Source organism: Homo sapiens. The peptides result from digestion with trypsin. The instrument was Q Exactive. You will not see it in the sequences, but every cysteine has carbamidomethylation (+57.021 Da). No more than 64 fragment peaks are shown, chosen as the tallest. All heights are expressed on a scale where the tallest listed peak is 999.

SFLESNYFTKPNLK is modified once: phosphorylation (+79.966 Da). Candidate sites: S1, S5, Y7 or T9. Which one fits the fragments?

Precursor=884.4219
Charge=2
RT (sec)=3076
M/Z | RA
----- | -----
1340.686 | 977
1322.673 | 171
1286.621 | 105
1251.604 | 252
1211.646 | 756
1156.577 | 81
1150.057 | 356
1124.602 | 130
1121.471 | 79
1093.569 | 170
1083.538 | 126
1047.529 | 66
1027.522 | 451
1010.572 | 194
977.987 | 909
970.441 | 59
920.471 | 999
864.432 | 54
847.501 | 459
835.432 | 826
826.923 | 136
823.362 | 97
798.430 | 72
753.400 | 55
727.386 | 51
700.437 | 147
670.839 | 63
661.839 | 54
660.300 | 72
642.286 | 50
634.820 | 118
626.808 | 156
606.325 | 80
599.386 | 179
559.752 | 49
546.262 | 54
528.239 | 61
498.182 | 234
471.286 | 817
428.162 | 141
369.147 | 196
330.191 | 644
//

Ion(s) b3 at 428.162, y10 at 1211.646 and y11 at 1340.686: match for S1, no match for S5. Putting the modification on S1 matches y8 at 1010.572, y10 at 1211.646 and y11 at 1340.686; putting it on Y7 does not. With the modification on S1 there is a fit to y7 at 847.501, y10 at 1211.646 and y11 at 1340.686; with it on T9 there is not. Site assignment: S1 (S(+79.97)FLESNYFTKPNLK).

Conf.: 99%
Marked peaks: 428.162 = b3, 471.286 = y4, 546.262 = b5-H3PO4, 599.386 = y5, 606.325 = y10++, 660.300 = b6-H3PO4, 661.839 = y11-H2O++, 670.839 = y11++, 700.437 = y6, 727.386 = y12++, 823.362 = b7-H3PO4, 835.432 = prec-H3PO4++, 847.501 = y7, 970.441 = b8-H3PO4, 1010.572 = y8, 1124.602 = y9, 1211.646 = y10, 1322.673 = y11-H2O, 1340.686 = y11